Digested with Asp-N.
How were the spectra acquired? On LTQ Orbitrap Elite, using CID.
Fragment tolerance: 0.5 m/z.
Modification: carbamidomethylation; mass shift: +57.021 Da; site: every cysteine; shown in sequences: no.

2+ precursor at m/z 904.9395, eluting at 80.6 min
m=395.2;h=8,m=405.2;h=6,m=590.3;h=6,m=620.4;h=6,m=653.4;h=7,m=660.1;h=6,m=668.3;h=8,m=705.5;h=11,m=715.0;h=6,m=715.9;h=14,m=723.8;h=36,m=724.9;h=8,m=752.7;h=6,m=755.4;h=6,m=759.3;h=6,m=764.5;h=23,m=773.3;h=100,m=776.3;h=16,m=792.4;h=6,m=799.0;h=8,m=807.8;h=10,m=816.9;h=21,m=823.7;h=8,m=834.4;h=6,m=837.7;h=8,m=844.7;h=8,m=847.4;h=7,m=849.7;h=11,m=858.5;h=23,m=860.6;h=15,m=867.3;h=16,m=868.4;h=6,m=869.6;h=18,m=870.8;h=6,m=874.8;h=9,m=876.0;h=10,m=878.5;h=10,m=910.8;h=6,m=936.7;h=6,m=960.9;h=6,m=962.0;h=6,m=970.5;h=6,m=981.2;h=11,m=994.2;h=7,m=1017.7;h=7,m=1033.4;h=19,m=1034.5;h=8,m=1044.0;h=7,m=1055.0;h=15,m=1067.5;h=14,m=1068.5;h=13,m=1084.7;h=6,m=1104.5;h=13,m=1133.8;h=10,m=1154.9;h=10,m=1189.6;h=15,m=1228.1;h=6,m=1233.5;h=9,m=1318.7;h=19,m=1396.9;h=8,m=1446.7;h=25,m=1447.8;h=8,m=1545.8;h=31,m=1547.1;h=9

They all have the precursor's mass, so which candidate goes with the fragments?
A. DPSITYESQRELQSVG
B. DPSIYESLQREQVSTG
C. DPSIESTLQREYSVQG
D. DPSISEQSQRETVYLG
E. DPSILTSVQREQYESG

Which one? B, DPSIYESLQREQVSTG.

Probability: 99%
Peak assignments:
620.4  y6
776.3  y7
1017.7  y9
1104.5  y10
1233.5  y11
755.4  y13^2
799.0  y14^2
847.4  y15^2
705.5  b6
792.4  b7
1033.4  b9
1189.6  b10
1318.7  b11
1446.7  b12
723.8  b12^2
1545.8  b13
773.3  b13^2
816.9  b14^2
759.3  y7-NH3
395.2  b4-H2O
1034.5  b9 M+1
1447.8  b12 M+1